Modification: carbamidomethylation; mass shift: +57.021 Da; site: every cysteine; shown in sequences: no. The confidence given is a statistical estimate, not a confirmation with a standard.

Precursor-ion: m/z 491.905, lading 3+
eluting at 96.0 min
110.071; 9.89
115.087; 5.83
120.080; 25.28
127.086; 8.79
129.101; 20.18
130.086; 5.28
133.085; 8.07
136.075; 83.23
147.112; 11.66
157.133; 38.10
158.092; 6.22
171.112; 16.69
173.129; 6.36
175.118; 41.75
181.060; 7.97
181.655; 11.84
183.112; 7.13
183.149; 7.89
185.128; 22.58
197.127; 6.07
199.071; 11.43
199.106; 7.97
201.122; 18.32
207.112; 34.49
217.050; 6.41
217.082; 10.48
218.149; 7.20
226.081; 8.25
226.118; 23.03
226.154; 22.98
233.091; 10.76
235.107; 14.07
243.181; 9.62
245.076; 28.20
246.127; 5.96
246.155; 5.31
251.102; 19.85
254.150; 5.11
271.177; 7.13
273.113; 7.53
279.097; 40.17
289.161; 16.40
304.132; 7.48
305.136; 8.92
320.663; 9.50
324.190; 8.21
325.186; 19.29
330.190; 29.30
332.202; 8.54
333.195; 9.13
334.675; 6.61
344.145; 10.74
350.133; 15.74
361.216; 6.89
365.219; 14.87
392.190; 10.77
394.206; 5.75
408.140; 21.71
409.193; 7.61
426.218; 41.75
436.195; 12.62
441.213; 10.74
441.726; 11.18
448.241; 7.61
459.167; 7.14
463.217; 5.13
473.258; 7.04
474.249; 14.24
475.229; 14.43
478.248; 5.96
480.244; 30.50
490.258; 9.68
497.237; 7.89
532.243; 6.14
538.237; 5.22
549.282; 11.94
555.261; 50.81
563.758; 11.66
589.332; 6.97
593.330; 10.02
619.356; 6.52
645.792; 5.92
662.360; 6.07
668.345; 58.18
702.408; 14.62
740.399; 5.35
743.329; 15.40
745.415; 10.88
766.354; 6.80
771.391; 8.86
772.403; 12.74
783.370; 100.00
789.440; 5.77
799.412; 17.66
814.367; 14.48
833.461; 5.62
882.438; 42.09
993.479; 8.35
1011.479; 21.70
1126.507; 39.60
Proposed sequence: IAYDEVDIEHNR (very high)
Modified residues: none
Monoisotopic mass: 1472.6896 Da
Share of listed intensity explained: 54%
Bond coverage: 10 of 11
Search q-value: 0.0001
Source protein: Putative glutaredoxin Rv3198A (Rv3198A, P9WN17)
Position in protein: 29-40
Species: Mycobacterium tuberculosis
Neutral mass: 1472.693 Da
Assigned peaks: 175.118 [y1+] | 289.161 [y2+] | 426.218 [y3+] | 555.261 [y4+] | 668.345 [y5+] | 334.675 [y5++] | 783.370 [y6+] | 392.190 [y6++] | 882.438 [y7+] | 441.726 [y7++] | 1011.479 [y8+] | 1126.507 [y9+] | 563.758 [y9++] | 185.128 [b2+] | 463.217 [b4+] | 158.092 [y1-NH3+] | 409.193 [y3-NH3+] | 538.237 [y4-NH3+] | 993.479 [y8-H2O+] | 497.237 [y8-H2O++] | 157.133 [a2+] | 207.112 [internal AY-CO] | 217.082 [internal DE-CO] | 235.107 [internal AY] | 245.076 [internal DE] | 251.102 [internal YD-CO] | 279.097 [internal YD] | 344.145 [internal DEV] | 350.133 [internal AYD] | 408.140 [internal YDE] | 459.167 [internal DEVD] | 110.071 [H immonium] | 136.075 [Y immonium]
Probable co-eluting peptide: EGRPSTDAILTCR, 3+, precursor 492.58. Ions: 436.195 [y3+] | 549.282 [y4+] | 662.360 [y5+] | 743.329 [b7+] | 814.367 [b8+]

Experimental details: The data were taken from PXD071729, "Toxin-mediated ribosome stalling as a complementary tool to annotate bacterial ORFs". The sample originates from Mycobacterium tuberculosis H37Rv. Digest: trypsin. Note that the instrument was Orbitrap Eclipse.